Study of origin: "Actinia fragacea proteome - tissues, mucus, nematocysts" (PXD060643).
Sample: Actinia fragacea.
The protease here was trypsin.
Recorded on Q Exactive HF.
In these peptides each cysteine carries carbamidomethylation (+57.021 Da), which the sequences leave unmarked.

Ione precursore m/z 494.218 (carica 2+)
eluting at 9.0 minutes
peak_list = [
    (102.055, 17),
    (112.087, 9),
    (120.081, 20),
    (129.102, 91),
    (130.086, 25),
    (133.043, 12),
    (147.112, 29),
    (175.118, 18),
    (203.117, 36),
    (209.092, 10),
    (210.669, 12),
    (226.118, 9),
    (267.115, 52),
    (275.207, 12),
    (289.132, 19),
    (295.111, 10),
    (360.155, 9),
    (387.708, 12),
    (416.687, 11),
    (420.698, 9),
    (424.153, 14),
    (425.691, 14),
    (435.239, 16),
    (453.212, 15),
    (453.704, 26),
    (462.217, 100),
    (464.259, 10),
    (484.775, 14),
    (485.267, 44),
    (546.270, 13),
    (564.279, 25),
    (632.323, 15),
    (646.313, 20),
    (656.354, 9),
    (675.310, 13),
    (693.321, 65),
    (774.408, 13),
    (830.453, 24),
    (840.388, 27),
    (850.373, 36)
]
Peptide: M[+15.9949]FEECKK
Certainty: 0.99
Other candidates: none found
Modifications: oxidation on M1
Share of listed intensity explained: 60%
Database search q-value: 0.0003
Precursor neutral mass: 986.421 Da
Order not shown by the fragments: none
Labelled peaks: [(102.055, "immonium E"), (120.081, "immonium F"), (129.102, "y1-H2O"), (130.086, "y1-NH3"), (133.043, "immonium C(cam)"), (147.112, "y1"), (267.115, "a2"), (275.207, "y2"), (295.111, "b2"), (360.155, "b3-CH4SO"), (420.698, "y6 2+"), (424.153, "b3"), (435.239, "y3"), (462.217, "p-CH4SO 2+"), (546.270, "y4-H2O"), (564.279, "y4"), (675.310, "y5-H2O"), (693.321, "y5"), (840.388, "y6")]